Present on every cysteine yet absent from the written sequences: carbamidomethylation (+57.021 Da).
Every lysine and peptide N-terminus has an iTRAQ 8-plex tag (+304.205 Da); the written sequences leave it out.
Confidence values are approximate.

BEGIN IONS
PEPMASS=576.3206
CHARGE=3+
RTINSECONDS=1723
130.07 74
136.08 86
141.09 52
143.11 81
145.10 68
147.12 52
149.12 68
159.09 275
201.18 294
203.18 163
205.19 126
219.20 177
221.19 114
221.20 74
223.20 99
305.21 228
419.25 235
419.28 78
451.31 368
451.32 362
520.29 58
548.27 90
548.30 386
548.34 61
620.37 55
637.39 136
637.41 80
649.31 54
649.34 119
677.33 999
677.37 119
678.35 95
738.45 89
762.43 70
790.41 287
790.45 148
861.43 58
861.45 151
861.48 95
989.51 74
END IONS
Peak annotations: 637.39: y2 +WK, 738.45: y3 +T, 419.25: b1 +N, 548.30: b2 +E, 677.33: b3 +E, 790.41: b4 +L, 861.45: b5 +A, 989.51: b6 +Q, 620.37: y2-NH3, 520.29: a2, 649.34: a3, 159.09: imm W, 305.21: intact tag
Assignment: NEELAQTWK - 99%
Monoisotopic mass: 1725.9511 Da; Precursor mass error: -6.4 ppm; Bonds covered: 7 of 8; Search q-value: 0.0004; From protein: NPL4 homolog, ubiquitin recognition factor (NPLOC4, A0ABI7ZIV0); Measured neutral mass: 1725.940 Da

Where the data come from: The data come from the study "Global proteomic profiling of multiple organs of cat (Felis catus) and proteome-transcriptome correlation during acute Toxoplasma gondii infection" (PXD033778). This sample is of Felis catus origin. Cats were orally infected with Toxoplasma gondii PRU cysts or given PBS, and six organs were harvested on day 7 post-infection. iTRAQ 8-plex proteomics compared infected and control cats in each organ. Recorded for this sample: time: 7 days post-infection. Proteolysis: trypsin. Data acquired on TripleTOF 5600.